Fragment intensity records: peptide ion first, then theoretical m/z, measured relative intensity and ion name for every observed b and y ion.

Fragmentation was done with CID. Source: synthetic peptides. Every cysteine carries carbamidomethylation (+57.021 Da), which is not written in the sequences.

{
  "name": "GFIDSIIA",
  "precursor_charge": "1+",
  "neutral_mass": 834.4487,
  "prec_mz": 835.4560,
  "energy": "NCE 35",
  "mz": [433.2082, 518.2820, 520.2402, 631.3661, 633.3243, 746.4083],
  "int": [6.0, 3.0, 7.0, 2.0, 95.0, 100.0],
  "annotation": ["b4", "y5", "b5", "y6", "b6", "b7"]
}

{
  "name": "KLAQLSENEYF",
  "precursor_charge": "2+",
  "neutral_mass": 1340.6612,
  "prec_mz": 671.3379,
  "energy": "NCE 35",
  "mz": [242.1863, 313.2234, 329.1496, 441.2820, 442.7455, 458.1922, 507.2667, 554.3661, 572.2351, 588.7984, 641.3981, 701.2777, 770.4407, 788.3098, 884.4836, 901.3938, 1013.5262, 1029.4524, 1100.4895, 1176.5895, 1213.5735],
  "int": [2.0, 6.0, 35.0, 9.0, 4.0, 2.0, 15.0, 31.0, 11.0, 100.0, 10.0, 6.0, 13.0, 21.0, 14.0, 13.0, 77.0, 7.0, 6.0, 21.0, 2.0],
  "annotation": ["b2", "b3", "y2", "b4", "b8^2", "y3", "b9^2", "b5", "y4", "b10^2", "b6", "y5", "b7", "y6", "b8", "y7", "b9", "y8", "y9", "b10", "y10"]
}

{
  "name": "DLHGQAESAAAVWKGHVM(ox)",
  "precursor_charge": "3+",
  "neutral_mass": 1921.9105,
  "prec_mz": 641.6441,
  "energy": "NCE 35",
  "mz": [201.5939, 265.1216, 294.1521, 366.1772, 376.1721, 387.1918, 402.1806, 423.1987, 436.7260, 455.2067, 459.2020, 472.2446, 490.7253, 507.7631, 526.2438, 543.2817, 551.2573, 575.7780, 586.7977, 587.2970, 622.2944, 651.3190, 668.8177, 686.8375, 732.8651, 750.8668, 751.3369, 761.3759, 773.3763, 779.3776, 829.9053, 838.3690, 847.9070, 872.4447, 879.4395, 909.4061, 943.4818, 980.4432, 1014.5189, 1051.4803, 1150.5487, 1336.6281],
  "int": [6.4, 10.6, 2.1, 19.2, 2.1, 10.6, 4.3, 6.4, 12.8, 10.6, 23.4, 14.9, 29.8, 12.8, 21.3, 4.3, 10.6, 10.6, 6.4, 34.1, 8.5, 6.4, 2.1, 10.6, 4.3, 10.6, 17.0, 6.4, 91.5, 100.0, 44.7, 6.4, 21.3, 31.9, 40.4, 8.5, 19.2, 12.8, 8.5, 23.4, 14.9, 4.3],
  "annotation": ["y3^2", "y2", "y5^2", "b3", "b7^2", "y6^2", "y3", "b4", "y7^2", "b9^2", "y4", "y8^2", "b10^2", "y9^2", "b11^2", "y10^2", "b5", "b12^2", "y11^2", "y5", "b6", "y12^2", "b13^2", "y13^2", "b14^2", "y14^2", "b7", "b15^2", "y6", "y15^2", "b16^2", "b8", "y16^2", "y7", "b17^2", "b9", "y8", "b10", "y9", "b11", "b12", "b13"]
}